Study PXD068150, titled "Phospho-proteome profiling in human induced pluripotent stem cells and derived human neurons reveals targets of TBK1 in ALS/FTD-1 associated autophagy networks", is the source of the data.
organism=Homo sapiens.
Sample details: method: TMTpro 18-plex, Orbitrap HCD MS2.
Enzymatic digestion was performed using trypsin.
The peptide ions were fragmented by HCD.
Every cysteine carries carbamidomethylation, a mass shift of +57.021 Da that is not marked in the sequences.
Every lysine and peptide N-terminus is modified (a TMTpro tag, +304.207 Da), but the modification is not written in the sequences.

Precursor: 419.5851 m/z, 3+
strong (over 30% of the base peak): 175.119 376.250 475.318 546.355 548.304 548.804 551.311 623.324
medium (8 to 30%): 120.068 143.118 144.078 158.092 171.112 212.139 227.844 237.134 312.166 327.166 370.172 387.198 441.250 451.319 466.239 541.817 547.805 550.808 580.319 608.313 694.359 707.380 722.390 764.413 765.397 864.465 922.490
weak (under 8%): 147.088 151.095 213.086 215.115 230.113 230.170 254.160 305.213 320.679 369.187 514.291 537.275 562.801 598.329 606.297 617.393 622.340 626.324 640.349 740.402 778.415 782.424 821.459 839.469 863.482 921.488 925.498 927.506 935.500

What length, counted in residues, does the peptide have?
Length: 9 residues.

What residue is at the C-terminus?
Arginine [R].

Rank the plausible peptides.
{"AVAAPRPDR": "confident"}

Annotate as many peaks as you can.
y1 +R (175.119), y3 +PD (387.198), y5 +PR (640.349), y5++ (320.679), y7 +AA (782.424), y8++ +V (441.250), b1 +A (376.250), b2 +V (475.318), b3 +A (546.355), b4 +A (617.393), b8++ (541.817), y1-NH3 (158.092), y3-H2O (369.187), y3-NH3 (370.172), y5-H2O (622.340), y5-NH3 (623.324), y5-NH3++ (312.166), y6-NH3 (694.359), y7-H2O (764.413), y7-NH3 (765.397), y8-H2O (863.482), y8-NH3 (864.465), internal VA-CO (143.118), internal VA (171.112), internal PD (213.086), internal PR (254.160), internal PRPD (466.239), intact tag (305.213)